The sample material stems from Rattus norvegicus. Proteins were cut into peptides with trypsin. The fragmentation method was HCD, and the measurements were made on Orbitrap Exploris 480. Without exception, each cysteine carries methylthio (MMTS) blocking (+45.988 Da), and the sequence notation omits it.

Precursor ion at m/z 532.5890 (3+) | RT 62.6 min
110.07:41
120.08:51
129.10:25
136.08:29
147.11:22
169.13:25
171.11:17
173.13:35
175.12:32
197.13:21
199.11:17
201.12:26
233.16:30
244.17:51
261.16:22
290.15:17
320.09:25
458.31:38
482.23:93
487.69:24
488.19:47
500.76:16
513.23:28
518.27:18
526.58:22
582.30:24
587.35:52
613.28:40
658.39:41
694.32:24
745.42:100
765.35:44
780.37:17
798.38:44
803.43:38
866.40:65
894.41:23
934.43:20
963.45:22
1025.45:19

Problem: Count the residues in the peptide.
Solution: It contains 13 residues.

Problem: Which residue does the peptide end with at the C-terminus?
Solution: K (lysine).

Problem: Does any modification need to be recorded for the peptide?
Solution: No modification to report.

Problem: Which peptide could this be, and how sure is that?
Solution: QEISIMNCLHHPK
Assignment confidence: 99%
Runners-up: none

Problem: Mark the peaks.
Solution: 110.07 (immonium H); 129.10 (y1-H2O); 147.11 (y1); 244.17 (y2); 513.23 (y8 2+); 526.58 (precursor-H2O 3+); 613.28 (y10 2+); 780.37 (y6); 798.38 (b7-H2O); 894.41 (y7); 1025.45 (y8)